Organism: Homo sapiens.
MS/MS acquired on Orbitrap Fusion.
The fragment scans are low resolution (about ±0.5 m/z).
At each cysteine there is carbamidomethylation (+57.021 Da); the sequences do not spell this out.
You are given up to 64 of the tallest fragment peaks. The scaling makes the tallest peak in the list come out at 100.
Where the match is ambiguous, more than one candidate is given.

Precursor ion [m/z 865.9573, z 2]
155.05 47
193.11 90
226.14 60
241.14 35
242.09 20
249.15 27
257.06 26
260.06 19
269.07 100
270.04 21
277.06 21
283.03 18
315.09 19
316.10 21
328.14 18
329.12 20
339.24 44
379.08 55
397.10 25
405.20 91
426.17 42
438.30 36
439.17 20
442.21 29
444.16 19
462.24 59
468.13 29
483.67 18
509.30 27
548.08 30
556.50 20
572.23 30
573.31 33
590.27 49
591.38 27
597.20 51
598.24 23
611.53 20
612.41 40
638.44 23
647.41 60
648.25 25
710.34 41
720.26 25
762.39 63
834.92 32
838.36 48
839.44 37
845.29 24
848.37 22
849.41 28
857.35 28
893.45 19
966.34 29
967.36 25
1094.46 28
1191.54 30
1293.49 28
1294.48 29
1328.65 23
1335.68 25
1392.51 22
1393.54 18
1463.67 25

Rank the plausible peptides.
HMQAELQQQQAVLAK[Label:13C(6)15N(2)] - secure

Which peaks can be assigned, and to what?
155.05 (y1 +K[Label:13C(6)15N(2)]); 226.14 (y2 +A); 339.24 (y3 +L); 438.30 (y4 +V); 509.30 (y5 +A); 893.45 (y8 +QQQ); 269.07 (b2 +HM); 397.10 (b3 +Q); 468.13 (b4 +A); 597.20 (b5 +E); 710.34 (b6 +L); 838.36 (b7 +Q); 966.34 (b8 +Q); 483.67 (b8(2+)); 1094.46 (b9 +Q); 1293.49 (b11 +QA); 647.41 (b11(2+)); 1392.51 (b12 +V); 379.08 (b3-H2O); 241.14 (a2); 598.24 (b5 M+1); 1393.54 (b12 M+1)

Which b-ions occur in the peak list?
b2, b3, b4, b5, b6, b7, b8, b9, b11 and b12.

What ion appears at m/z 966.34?
mz=966.34; ion=b8; description=the first 8 residues (HMQAELQQ), charge 1+